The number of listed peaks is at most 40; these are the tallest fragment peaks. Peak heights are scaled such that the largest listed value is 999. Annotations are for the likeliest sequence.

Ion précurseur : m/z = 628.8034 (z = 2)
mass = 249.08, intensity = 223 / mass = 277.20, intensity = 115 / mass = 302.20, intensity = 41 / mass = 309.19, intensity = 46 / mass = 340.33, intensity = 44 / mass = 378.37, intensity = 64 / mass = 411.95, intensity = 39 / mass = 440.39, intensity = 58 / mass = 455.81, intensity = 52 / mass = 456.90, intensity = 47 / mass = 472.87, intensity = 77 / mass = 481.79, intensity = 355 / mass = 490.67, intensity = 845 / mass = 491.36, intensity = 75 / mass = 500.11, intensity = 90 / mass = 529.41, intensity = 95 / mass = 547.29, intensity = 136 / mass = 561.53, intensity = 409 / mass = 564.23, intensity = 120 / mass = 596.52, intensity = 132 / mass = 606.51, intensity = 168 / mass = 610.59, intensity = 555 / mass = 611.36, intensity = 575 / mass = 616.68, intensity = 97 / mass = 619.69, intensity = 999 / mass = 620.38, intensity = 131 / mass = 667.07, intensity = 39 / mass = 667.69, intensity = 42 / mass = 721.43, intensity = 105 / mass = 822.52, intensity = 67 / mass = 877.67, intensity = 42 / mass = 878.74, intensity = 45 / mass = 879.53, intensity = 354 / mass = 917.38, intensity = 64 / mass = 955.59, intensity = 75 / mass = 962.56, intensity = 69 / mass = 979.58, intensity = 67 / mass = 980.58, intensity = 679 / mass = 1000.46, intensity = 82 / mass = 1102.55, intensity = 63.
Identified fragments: 340.33 y3 +GQK[+8.0142]; 606.51 y5 +EH; 721.43 y6 +D; 822.52 y7 +T; 411.95 y7²⁺; 879.53 y8 +G; 440.39 y8²⁺; 980.58 y9 +T; 490.67 y9²⁺; 547.29 y10²⁺ +L; 277.20 b2 +YL; 378.37 b3 +T; 917.38 b8; 1102.55 b10 +GQ; 962.56 y9-H2O; 481.79 y9-H2O²⁺; 619.69 parent-H2O²⁺
Likeliest peptide: YLTGTDEHGQK[+8.0142] [firm, 99%]
Modified residues: a heavy SILAC label on K11
Chemical formula: C47[13C]6H81N13[15N]2O20
Theoretical neutral mass: 1255.5924 Da
Mass error: -0.1 ppm
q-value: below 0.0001
Source protein: Methionine--tRNA ligase (metG, P67578)
Order not fixed by the main ion series: E7-H8, G9-Q10

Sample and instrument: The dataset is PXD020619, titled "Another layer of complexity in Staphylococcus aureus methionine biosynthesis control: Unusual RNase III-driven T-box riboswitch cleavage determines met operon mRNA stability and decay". The biological material was derived from Staphylococcus aureus subsp. aureus str. Newman. Sample details: strain: Newman; material: cells; medium: chemically defined medium without methionine; treatment: methionine addition after methionine deprivation; dose: 10 mM methionine. Cleaved with trypsin. The fragment scans are low resolution (about ±0.5 m/z).